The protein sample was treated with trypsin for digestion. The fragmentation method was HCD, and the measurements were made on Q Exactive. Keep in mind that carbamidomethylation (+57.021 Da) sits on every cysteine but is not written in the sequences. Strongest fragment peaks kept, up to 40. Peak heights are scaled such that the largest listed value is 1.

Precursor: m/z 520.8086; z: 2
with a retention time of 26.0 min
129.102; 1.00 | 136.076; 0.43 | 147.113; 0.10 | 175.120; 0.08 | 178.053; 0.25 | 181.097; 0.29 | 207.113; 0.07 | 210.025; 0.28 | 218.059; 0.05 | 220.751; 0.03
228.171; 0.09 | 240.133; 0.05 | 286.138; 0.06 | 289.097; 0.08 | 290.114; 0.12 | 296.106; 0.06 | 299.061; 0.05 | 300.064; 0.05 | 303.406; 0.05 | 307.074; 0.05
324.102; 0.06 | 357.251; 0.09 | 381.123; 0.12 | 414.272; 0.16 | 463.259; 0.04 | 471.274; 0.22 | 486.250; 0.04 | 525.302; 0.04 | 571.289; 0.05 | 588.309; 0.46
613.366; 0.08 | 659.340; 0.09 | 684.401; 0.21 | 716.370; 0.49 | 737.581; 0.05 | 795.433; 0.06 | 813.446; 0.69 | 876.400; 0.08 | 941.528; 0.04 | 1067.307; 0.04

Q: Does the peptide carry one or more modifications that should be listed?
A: Negative.

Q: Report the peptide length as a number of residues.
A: 10 residues in total.

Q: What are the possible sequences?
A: VKEAAQGPLK
Chance of being right: 0.99
Runners-up: -

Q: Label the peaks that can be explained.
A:
y1-18: 129.102
y1: 147.113
b2: 228.171
y3: 357.251
y4: 414.272
y9^2+: 471.274
y5-17: 525.302
y6: 613.366
y7: 684.401
y8-18: 795.433
y8: 813.446